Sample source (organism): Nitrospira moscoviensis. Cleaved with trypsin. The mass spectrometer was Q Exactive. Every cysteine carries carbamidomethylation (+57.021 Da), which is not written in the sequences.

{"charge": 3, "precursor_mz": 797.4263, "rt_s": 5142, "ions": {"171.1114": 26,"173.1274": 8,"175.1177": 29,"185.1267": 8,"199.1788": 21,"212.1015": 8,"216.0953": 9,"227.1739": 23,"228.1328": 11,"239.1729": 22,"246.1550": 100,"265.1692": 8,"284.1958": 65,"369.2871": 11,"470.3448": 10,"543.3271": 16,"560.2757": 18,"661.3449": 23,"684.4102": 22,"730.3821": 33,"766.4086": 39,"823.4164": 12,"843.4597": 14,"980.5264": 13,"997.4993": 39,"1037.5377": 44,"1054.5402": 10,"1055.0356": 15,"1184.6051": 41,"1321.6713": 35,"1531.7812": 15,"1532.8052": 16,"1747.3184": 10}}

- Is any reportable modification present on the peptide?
  No reportable modification.

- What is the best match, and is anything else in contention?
  LGLLGGSFNPIHFGHLGIAQDAR (99%)

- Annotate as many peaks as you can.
  b_2 171.11, y_1 175.12, int IA 185.13, int LL-CO 199.18, int NP 212.10, int LL 227.17, int LGG 228.13, y_2 246.16, b_3 284.20, y_5 560.28, y_12 2+ 661.34, y_7 730.38, y_14 2+ 766.41, y_15 2+ 823.42, y_8 843.46, y_9 980.53, y_19 2+ 997.50, y_10 1037.54, y_11 1184.61, y_12 1321.67

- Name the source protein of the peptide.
  Probable nicotinate-nucleotide adenylyltransferase (nadD, A0A0K2G904), residues 3 to 25.

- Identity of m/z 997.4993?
  The peak at m/z 997.4993 is assigned to y_19 2+, which represents the last 19 residues (GGSFNPIHFGHLGIAQDAR), charge 2+.

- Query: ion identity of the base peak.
  For m/z 246.1550, the assignment is y_2: the last 2 residues (AR), charge 1+.